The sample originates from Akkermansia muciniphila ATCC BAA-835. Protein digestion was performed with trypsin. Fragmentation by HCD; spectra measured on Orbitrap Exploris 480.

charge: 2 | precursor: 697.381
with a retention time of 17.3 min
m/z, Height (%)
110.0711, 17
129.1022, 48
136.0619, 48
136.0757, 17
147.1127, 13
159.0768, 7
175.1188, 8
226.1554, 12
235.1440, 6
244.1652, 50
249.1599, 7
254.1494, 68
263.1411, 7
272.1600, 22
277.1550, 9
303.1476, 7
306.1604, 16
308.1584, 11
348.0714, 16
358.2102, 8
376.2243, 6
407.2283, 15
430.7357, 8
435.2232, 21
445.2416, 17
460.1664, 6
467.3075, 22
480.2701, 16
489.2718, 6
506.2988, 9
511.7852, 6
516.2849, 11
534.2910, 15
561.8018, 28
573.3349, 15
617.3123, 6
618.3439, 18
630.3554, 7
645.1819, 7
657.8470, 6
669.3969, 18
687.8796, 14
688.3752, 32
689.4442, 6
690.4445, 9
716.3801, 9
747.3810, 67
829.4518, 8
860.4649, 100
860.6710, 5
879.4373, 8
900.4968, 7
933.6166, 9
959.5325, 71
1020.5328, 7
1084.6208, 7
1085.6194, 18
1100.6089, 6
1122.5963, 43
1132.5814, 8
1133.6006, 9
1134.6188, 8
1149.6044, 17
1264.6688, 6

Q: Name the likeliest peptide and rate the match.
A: GTLYVIC[Propionamide]KSNPK
Probability: 90%

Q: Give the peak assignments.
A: y1+ +K (147.1127), y2+ +P (244.1652), y3+ +N (358.2102), y4+ +S (445.2416), y5+ +K (573.3349), y6+ +C[Propionamide] (747.3810), y7+ +I (860.4649), y7++ (430.7357), y8+ +V (959.5325), y8++ (480.2701), y9+ +Y (1122.5963), y9++ (561.8018), y10++ +L (618.3439), b2+ +GT (159.0768), b3+ +L (272.1600), b4+ +Y (435.2232), b5+ +V (534.2910), y1-H2O+ (129.1022), y2-H2O+ (226.1554), b3-H2O+ (254.1494), b5-H2O+ (516.2849), b10-H2O+ (1132.5814), a4+ (407.2283), a5+ (506.2988), precursor-H2O++ (688.3752), internal YV-CO (235.1440), internal LY-CO (249.1599), internal YV (263.1411), internal LY (277.1550), internal C[Propionamide]K (303.1476), internal LYV (376.2243), immonium Y (136.0757)

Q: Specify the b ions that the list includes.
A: b2, b3, b4 and b5.

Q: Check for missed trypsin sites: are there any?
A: The enzyme failed to cut after K8, giving a count of 1.

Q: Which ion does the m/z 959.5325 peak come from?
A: m/z 959.5325 is assigned as y8+, that is, the last 8 residues (VICKSNPK), charge 1+.